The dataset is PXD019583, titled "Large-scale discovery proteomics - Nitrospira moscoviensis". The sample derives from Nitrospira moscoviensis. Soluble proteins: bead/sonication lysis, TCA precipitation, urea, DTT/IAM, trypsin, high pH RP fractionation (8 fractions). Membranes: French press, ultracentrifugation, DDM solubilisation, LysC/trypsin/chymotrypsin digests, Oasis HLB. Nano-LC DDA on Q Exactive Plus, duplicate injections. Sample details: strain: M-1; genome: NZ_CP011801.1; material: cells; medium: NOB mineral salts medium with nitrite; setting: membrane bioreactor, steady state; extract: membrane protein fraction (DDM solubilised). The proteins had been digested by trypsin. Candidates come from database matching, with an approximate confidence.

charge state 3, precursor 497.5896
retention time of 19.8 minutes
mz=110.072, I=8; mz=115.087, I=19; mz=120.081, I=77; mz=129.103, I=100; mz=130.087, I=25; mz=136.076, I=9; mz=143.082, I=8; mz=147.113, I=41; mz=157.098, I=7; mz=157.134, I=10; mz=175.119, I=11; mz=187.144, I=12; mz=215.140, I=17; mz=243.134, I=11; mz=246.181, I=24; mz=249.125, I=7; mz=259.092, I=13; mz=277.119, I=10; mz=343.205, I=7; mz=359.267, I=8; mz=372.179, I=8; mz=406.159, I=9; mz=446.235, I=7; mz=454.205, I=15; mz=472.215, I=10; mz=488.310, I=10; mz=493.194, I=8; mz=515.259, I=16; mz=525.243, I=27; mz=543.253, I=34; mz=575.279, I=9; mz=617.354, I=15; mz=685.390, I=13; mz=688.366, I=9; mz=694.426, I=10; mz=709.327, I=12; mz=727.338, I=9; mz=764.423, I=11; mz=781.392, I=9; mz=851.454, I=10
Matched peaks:
m/z 147.113: y1 +K
m/z 246.181: y2 +V
m/z 359.267: y3 +I
m/z 488.310: y4 +E
m/z 617.354: y5 +E
m/z 764.423: y6 +F
m/z 851.454: y7 +S
m/z 472.215: b4
m/z 543.253: b5 +A
m/z 727.338: b7 +PS
m/z 129.103: y1-H2O
m/z 130.087: y1-NH3
m/z 454.205: b4-H2O
m/z 525.243: b5-H2O
m/z 709.327: b7-H2O
m/z 515.259: a5
m/z 215.140: internal EI-CO
m/z 243.134: internal EI
m/z 249.125: internal FE-CO
m/z 259.092: internal EE
m/z 277.119: internal FE
m/z 372.179: internal EEI
m/z 406.159: internal FEE
m/z 493.194: internal SFEE
m/z 120.081: imm F
Peptide candidates:
* EGREAPSFEEIVK (confidence 0.99)
Mods: none; Chemical formula: C65H103N17O23; Calculated mass: 1489.7413 Da; Share of listed intensity explained: 78%; Cleavages seen: 9 of 12; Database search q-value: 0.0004; Protein: Putative dihem cytochrome c (NITMOv2_3642, A0A0K2GGR8); Location: 283-295; Precursor neutral mass: 1489.747 Da; Stretches of unproven order: E1-E4